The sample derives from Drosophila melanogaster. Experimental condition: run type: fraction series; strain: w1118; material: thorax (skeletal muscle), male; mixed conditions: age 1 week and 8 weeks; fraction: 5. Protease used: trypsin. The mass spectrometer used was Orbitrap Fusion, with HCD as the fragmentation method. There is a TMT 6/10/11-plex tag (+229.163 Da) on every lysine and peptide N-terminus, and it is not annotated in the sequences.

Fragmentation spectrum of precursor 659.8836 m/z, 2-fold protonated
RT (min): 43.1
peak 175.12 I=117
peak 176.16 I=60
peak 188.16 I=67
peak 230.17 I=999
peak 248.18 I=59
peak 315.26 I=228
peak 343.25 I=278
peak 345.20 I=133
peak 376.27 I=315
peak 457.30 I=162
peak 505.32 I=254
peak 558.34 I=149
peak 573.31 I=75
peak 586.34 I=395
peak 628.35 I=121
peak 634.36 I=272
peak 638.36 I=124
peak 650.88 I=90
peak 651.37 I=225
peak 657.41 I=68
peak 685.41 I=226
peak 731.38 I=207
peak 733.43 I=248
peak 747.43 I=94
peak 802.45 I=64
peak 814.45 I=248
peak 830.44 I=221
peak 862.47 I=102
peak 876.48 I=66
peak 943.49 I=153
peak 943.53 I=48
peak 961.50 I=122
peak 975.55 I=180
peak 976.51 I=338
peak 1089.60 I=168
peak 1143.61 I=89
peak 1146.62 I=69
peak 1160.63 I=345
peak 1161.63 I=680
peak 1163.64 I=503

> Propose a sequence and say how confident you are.
LNEVEEK [0.99]

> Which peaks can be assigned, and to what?
- whole tag, 230.17
- a1, 315.26
- b1, 343.25
- y1, 376.27
- b2, 457.30
- y2, 505.32
- a3, 558.34
- b3, 586.34
- y3, 634.36
- precursor-H2O++, 650.88
- precursor-NH3++, 651.37
- a4, 657.41
- b4, 685.41
- y4, 733.43
- b5, 814.45
- y5, 862.47
- b6, 943.49
- y6, 976.51
Apparently also in the isolation window: DVETGVLTTR (2+, m/z 660.37): y1 175.12, b3 573.31, b5 731.38, y7 747.43, b6 830.44, y8 876.48, b7 943.53, y9 975.55